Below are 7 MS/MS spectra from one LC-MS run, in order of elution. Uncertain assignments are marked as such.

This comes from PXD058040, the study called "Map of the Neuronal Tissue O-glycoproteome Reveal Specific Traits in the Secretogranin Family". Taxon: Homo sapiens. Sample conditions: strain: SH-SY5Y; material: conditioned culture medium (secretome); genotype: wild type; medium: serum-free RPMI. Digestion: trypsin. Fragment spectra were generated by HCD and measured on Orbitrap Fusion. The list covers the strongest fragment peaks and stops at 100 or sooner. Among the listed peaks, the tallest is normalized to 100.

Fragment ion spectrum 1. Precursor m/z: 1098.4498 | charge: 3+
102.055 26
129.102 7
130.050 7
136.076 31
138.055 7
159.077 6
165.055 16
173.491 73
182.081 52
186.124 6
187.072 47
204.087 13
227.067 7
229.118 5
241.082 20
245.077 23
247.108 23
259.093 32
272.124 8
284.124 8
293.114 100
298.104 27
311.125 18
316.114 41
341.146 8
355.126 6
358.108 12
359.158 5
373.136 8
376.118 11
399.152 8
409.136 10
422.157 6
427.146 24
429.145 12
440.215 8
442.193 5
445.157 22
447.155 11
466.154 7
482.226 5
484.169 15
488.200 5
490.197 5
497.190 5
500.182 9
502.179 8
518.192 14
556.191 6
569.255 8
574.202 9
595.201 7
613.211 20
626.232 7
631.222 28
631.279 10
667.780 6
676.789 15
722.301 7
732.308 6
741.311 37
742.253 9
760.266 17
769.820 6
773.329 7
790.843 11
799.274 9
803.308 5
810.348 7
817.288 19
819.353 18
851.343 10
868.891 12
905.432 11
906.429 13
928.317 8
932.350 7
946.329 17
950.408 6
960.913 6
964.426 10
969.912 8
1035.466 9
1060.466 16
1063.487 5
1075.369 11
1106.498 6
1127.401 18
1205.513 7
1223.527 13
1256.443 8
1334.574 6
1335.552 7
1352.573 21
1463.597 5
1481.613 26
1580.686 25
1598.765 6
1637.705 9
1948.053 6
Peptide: EDMAALEK[Carbamidomethyl]DYEEVGVDSVEGEGEEEGEEY
Match confidence: 0.55
Lower-ranked matches: EDMAALE[Carbamidomethyl]KDYEEVGVDSVEGEGEEEGEEY [0.10]; EDMAALEKD[Carbamidomethyl]YEEVGVDSVEGEGEEEGEEY [0.10]; other [0.25]
These differ only in where the modification sits.
Peak assignments (first sequence):
102.055  a1
136.076  immonium Y
159.077  int. EG-CO
182.081  y1
187.072  int. EG
227.067  b2-H2O
229.118  int. EV
241.082  int. EE-H2O
245.077  b2
259.093  int. EE
272.124  int. GVD
293.114  y2-H2O
298.104  int. EGE-H2O
311.125  y2
316.114  int. EGE
358.108  b3-H2O
359.158  int. GVDS
373.136  int. EGEG
376.118  b3
422.157  y3-H2O
429.145  b4-H2O
445.157  int. EGEE
447.155  b4
490.197  a5
497.190  y4
500.182  b5-H2O
518.192  b5
626.232  y5
631.279  b6
667.780  b11-H2O²⁺
676.789  b11²⁺
732.308  b12-H2O²⁺
741.311  b12²⁺
790.843  b13²⁺
810.348  b14-H2O²⁺
819.353  b14²⁺
868.891  b15²⁺
960.913  b17-H2O²⁺
969.912  b17²⁺
1060.466  b9
1127.401  y10
1205.513  b22²⁺
1223.527  b10
1256.443  y11
1334.574  b24²⁺
1335.552  b11-NH3
1352.573  b11
1463.597  b12-H2O
1481.613  b12
1580.686  b13
1637.705  b14

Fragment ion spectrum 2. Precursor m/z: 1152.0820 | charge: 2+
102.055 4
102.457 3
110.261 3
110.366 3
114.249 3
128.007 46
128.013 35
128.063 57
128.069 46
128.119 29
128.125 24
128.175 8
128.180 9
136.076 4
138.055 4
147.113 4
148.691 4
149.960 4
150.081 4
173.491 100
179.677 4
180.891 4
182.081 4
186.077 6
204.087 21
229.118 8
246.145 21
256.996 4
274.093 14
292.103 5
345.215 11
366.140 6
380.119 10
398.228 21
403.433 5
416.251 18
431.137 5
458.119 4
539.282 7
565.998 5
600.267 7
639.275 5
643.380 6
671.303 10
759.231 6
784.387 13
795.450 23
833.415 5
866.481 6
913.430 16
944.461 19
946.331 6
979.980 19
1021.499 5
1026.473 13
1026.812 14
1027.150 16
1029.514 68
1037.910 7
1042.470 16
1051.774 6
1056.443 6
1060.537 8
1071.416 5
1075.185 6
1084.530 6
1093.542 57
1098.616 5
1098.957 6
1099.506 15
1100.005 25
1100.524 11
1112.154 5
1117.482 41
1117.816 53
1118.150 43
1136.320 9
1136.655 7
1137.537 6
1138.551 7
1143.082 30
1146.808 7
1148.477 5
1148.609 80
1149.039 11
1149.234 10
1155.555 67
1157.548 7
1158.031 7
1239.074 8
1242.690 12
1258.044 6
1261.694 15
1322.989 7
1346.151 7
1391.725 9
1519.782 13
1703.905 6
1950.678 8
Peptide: SPEGTQALEELPGDHVNIAVQV
Match confidence: 0.99
Matched intensity: 34%
Bond coverage: 11 of 21
Peak assignments:
102.055  immonium E
229.118  y2-NH3
246.145  y2
345.215  y3
416.251  y4
600.267  b6
643.380  y6
671.303  b7
784.387  b8
913.430  b9
944.461  b18²⁺
979.980  b19²⁺
1029.514  b20²⁺
1042.470  b10
1084.530  b21-H2O²⁺
1093.542  b21²⁺
1137.537  b11-H2O
1143.082  p-H2O²⁺
1148.609  y11
1155.555  b11
1261.694  y12
1519.782  y14
1703.905  y16

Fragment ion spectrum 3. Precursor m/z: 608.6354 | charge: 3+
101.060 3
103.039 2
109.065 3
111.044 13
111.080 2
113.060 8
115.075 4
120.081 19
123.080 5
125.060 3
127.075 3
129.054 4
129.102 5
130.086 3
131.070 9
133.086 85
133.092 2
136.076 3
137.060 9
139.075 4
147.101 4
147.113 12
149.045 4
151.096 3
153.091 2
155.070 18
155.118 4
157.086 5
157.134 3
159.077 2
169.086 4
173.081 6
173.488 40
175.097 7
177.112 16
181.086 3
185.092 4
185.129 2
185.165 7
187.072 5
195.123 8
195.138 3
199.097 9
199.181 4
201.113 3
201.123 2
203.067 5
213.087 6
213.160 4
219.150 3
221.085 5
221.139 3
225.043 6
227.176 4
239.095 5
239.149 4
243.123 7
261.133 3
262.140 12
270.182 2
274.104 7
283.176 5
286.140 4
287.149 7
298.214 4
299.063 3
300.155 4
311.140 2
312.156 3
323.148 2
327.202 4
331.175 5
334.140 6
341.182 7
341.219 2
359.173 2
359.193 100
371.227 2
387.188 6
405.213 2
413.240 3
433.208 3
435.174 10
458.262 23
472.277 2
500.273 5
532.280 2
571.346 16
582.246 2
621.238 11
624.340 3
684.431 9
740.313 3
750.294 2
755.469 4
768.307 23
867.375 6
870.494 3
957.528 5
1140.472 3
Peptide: C[Cysteinyl]LVGEFVSDALLVPDK
Match confidence: 0.85
Lower-ranked matches: other [0.15]
Matched intensity: 42%
Bond coverage: 12 of 15
Peak assignments:
120.081  immonium F
129.102  y1-H2O
130.086  y1-NH3
147.113  y1
262.140  y2
270.182  int. LVG
274.104  int. SDA
286.140  int. VGE
298.214  int. ALL
300.155  int. DAL
312.156  int. VPD
334.140  int. GEF
341.182  y3-H2O
359.193  y3
387.188  int. SDAL
413.240  int. DALL
433.208  int. VGEF
435.174  b3
458.262  y4
571.346  y5
621.238  b5
684.431  y6
740.313  a6
750.294  b6-H2O
755.469  y7
768.307  b6
867.375  b7
870.494  y8
957.528  y9
1140.472  b10

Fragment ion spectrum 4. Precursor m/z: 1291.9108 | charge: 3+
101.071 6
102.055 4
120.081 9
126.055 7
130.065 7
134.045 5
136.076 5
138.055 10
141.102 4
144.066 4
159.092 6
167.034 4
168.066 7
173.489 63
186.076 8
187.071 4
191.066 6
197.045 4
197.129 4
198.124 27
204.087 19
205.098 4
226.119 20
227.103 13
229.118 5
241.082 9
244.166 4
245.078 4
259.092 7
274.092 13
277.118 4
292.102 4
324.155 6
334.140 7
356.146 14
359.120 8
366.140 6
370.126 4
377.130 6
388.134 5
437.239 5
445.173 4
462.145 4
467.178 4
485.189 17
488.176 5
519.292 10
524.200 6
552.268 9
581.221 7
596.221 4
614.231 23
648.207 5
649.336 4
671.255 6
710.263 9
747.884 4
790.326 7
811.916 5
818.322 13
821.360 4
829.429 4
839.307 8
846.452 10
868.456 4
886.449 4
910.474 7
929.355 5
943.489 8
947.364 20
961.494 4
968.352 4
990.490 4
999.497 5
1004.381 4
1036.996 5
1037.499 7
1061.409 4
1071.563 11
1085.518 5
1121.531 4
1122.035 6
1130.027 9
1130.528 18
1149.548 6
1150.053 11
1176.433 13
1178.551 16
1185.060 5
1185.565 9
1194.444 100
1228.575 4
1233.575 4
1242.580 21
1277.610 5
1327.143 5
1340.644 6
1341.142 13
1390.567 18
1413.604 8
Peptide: no reliable match

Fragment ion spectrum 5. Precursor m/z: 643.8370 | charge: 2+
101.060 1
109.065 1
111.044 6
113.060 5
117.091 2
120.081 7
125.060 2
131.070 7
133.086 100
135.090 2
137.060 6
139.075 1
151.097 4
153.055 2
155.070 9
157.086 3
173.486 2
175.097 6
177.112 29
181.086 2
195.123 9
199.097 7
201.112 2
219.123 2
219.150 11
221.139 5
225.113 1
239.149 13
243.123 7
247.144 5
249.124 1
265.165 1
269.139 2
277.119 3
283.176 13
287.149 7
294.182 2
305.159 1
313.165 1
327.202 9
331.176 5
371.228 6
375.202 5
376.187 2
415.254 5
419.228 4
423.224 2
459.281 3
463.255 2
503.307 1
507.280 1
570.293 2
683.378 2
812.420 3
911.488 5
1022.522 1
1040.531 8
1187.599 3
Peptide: VFEVELFEFK
Match confidence: 0.90
Matched intensity: 15%
Bond coverage: 8 of 9
Peak assignments:
120.081  immonium F
219.150  a2
247.144  b2
294.182  y2
376.187  b3
423.224  y3
570.293  y4
683.378  y5
812.420  y6
911.488  y7
1022.522  y8-H2O
1040.531  y8
1187.599  y9

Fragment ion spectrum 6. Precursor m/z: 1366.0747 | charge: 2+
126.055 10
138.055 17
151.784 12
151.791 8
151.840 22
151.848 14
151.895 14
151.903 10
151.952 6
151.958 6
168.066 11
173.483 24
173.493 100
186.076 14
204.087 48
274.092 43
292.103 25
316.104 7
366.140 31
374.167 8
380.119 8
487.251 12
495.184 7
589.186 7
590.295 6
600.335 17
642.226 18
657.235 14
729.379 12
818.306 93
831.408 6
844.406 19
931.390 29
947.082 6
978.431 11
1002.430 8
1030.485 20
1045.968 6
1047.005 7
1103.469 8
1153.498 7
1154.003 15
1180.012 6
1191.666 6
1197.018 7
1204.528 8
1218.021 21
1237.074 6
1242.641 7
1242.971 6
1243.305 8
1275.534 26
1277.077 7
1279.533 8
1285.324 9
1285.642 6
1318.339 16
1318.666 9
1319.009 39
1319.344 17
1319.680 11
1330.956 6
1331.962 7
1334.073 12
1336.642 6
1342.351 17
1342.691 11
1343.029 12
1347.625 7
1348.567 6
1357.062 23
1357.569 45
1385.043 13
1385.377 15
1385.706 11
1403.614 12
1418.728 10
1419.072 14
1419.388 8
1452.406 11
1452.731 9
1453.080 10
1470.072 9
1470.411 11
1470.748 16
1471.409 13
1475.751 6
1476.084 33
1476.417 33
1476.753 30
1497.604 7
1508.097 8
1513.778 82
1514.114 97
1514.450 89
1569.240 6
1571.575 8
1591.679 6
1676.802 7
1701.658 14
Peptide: SSAQLLEDWGM[Oxidation]EDIDHVFSEEDY
Match confidence: 0.90
Matched intensity: 16%
Bond coverage: 11 of 22
Peak assignments:
374.167  b4
487.251  b5
600.335  b6
642.226  y5
729.379  b7
844.406  b8
1030.485  b9
1153.498  b20²⁺
1154.003  b20²⁺ iso1
1218.021  b21²⁺
1275.534  b22²⁺
1334.073  p-CH4SO²⁺
1357.062  p-H2O²⁺
1357.569  p-NH3²⁺
1497.604  y12
1701.658  y14

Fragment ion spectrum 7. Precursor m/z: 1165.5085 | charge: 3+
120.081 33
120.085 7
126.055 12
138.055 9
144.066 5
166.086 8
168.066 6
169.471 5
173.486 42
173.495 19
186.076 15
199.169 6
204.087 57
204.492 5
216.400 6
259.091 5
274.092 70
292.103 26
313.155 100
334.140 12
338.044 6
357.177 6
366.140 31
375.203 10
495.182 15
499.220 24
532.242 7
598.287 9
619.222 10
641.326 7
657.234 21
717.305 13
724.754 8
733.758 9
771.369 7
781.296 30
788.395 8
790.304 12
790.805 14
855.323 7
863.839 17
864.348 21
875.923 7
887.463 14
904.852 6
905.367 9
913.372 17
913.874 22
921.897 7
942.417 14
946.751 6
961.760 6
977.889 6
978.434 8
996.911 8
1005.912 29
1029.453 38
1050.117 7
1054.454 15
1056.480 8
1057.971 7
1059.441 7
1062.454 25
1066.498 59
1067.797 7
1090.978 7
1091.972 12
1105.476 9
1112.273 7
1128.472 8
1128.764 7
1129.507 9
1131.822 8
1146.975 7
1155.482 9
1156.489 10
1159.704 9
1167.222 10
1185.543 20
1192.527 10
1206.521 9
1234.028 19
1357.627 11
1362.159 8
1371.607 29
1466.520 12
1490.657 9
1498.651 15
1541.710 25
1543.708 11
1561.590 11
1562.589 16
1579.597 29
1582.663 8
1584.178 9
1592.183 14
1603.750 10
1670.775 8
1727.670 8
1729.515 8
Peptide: TDADSESDNSDNNTIFVQGLGEGVSTDQVGEFF
Match confidence: 0.90
Matched intensity: 28%
Bond coverage: 13 of 32
Peak assignments:
120.081  immonium F
166.086  y1
313.155  y2
334.140  int. GEF
357.177  int. GLGE
375.203  int. FVQ
499.220  y4
598.287  y5
619.222  b6
942.417  y8
1029.453  y9
1131.822  y32³⁺
1185.543  y11
1371.607  y13
1466.520  b14
1541.710  y15
1561.590  b15-H2O
1562.589  b15-H2O iso1
1579.597  b15